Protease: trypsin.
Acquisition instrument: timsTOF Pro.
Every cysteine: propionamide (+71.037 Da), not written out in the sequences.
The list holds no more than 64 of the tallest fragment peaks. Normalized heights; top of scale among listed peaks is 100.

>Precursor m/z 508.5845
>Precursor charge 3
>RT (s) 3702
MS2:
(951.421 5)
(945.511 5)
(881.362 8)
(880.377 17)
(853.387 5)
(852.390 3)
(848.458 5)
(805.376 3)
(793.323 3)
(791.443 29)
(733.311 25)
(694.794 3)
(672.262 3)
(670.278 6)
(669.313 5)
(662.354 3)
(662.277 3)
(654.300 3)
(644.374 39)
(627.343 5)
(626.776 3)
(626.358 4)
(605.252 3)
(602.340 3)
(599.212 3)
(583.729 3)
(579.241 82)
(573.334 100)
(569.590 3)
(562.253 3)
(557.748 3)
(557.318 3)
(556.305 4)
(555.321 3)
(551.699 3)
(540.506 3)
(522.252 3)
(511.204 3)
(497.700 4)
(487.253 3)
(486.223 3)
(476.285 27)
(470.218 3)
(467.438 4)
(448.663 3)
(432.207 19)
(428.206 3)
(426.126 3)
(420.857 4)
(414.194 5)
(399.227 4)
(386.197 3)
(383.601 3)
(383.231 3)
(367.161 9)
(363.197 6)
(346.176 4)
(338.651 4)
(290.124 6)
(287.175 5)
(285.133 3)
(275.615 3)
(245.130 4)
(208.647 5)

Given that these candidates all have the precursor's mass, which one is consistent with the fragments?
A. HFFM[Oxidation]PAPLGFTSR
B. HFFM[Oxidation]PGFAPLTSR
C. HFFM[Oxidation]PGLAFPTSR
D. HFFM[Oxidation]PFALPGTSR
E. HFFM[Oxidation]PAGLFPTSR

HFFM[Oxidation]PGFAPLTSR, choice B.

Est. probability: 99%
Assigned peaks:
m/z 573.33: y(5)
m/z 579.24: b(4)
m/z 644.37: y(6)
m/z 791.44: y(7)
m/z 476.29: y(4)
m/z 733.31: b(6)
m/z 432.21: b(3)
m/z 880.38: b(7)
m/z 367.16: b(6)^2+
m/z 290.12: b(4)^2+
m/z 363.20: y(3)
m/z 848.46: y(8)
m/z 287.18: y(5)^2+
m/z 669.31: b(6)-CH4SO
m/z 414.19: b(3)-H2O
m/z 945.51: y(9)
m/z 627.34: y(6)-NH3
m/z 951.42: b(8)
m/z 626.36: y(6)-H2O
m/z 556.31: y(5)-NH3
m/z 338.65: b(5)^2+
m/z 346.18: y(3)-NH3
m/z 399.23: PLTS internal
m/z 487.25: p-CH4SO^3+
m/z 555.32: y(5)-H2O
m/z 383.23: APLT internal
m/z 852.39: a(7)
m/z 285.13: b(2)